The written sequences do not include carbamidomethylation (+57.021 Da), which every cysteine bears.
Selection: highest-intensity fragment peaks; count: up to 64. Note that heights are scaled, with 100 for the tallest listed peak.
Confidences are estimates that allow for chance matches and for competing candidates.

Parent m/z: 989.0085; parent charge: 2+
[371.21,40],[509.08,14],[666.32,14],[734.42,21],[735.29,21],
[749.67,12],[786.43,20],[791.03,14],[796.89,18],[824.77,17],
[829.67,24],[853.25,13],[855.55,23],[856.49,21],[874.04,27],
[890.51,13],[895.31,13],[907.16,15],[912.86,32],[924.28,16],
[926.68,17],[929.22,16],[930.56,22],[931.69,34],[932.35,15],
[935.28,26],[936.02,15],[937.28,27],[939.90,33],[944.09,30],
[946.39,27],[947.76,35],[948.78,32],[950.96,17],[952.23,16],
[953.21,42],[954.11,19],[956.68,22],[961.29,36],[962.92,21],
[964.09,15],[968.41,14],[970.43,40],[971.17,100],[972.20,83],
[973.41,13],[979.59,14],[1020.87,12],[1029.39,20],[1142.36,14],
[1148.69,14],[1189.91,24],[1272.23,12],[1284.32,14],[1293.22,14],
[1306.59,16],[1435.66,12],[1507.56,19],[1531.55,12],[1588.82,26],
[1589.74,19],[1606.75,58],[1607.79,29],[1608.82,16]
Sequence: TQVTIEYLNEGGAMVPVR
Confidence in the match: 90%
Mods: none; Calculated monoisotopic mass: 1976.0037 Da; Share of listed intensity explained: 17%; Backbone bonds with an ion: 5 of 17; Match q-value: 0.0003
Peak identities: 371.21 is y3, 786.43 is y8, 930.56 is b8-H2O, 1029.39 is y10, 1142.36 is y11, 1507.56 is b14, 1588.82 is b15-H2O, 1606.75 is b15, 1607.79 is b15 iso1

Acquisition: Proteolysis was carried out with trypsin. Fragmentation by CID. Fragment masses are of low resolution, good to about 0.5 m/z.